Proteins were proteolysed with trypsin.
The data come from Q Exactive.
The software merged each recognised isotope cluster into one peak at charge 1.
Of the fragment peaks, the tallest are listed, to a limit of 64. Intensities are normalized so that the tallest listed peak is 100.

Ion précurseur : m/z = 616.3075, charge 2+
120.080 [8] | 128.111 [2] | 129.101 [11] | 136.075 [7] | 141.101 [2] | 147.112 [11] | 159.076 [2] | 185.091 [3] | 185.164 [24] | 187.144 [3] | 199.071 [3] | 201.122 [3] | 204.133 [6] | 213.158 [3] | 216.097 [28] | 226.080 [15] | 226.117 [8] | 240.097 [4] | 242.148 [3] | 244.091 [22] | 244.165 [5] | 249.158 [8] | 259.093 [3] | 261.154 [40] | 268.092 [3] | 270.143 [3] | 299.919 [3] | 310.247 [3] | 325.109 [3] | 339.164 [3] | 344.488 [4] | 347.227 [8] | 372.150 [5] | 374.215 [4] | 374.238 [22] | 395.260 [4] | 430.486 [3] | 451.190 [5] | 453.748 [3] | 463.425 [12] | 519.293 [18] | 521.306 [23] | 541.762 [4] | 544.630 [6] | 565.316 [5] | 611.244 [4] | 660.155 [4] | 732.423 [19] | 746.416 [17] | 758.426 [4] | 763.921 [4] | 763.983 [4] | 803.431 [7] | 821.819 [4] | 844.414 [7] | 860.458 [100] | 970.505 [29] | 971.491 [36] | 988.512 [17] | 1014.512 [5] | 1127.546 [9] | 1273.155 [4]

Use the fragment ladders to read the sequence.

The precursor m/z of 616.3075 at charge 2+ translates to a neutral mass of 1230.600 Da.

y series, read from the C-terminus, beginning at water plus a proton (19.018):
y1 147.112: +128.094 = K
y2 204.133: +57.021 = G
y3 261.154: +57.021 = G
y4 374.238: +113.084 = L/I
y5 521.306: +147.068 = F
y7 746.416: +225.110 = a gap that could be P + Q
y8 803.431: +57.015 = G
y9 860.458: +57.027 = G
y10 988.512: +128.054 = Q
Delta mass, final y ion to intact peptide (MH+): 243.10 = a gap that could be D + Q, or E + N, or G + W

b series (read from the N-terminus; start 1.007, a proton):
b2 244.091: +243.084 = a gap that could be D + Q, or E + N, or G + W
b3 372.150: +128.059 = Q

Partial sequence: [gap 243.084]QGG[gap 225.110]FLGGK. Leu and Ile weigh the same, so both are written L.

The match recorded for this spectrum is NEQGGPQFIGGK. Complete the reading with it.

NE accounts for the 243.084 gap (calc. 243.086).
PQ accounts for the 225.110 gap (calc. 225.111).
The peptide's calculated mass is 1230.599 Da.

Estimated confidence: 0.99
Peak assignments:
imm(F): 120.080
y1-H2O: 129.101
y1: 147.112
y2: 204.133
a2: 216.097
b2-H2O: 226.080
int PQ: 226.117
b2: 244.091
y3: 261.154
b3: 372.150
y4: 374.238
y5: 521.306
y7: 746.416
y8: 803.431
y9: 860.458
y10-NH3: 971.491
y10: 988.512